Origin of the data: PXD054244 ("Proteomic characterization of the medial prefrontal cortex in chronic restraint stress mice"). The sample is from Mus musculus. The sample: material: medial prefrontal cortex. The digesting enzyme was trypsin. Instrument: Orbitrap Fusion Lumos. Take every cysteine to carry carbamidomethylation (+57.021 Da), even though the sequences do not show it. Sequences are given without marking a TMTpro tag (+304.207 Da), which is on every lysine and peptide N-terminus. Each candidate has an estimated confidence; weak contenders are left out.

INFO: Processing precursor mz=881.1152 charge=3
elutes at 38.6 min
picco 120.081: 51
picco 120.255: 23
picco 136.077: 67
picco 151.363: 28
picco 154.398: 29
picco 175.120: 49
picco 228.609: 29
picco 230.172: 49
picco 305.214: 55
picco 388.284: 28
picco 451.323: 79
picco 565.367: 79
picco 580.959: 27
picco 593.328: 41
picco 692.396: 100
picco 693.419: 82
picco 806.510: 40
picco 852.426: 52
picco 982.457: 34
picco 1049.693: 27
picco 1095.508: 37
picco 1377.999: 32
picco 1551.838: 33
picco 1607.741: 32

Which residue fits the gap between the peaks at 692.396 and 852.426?
Difference 160.030, in line with cysteine (C) with carbamidomethylation (residue mass 160.031).

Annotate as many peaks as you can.
y1 +K at 451.323, y2 +N at 565.367, y3 +Q at 693.419, y4 +L at 806.510, b3 +NSS at 593.328, b4 +V at 692.396, b5 +C at 852.426, b7 +EN at 1095.508, immonium F at 120.081, immonium Y at 136.077, cleaved tag at 305.214

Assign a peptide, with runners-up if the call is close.
  NSSVCENSSYFQQLQNK | 0.99

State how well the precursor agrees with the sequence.
Since the calculated m/z is 881.1106, the error works out to +5.2 ppm.

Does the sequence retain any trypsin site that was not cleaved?
None were missed.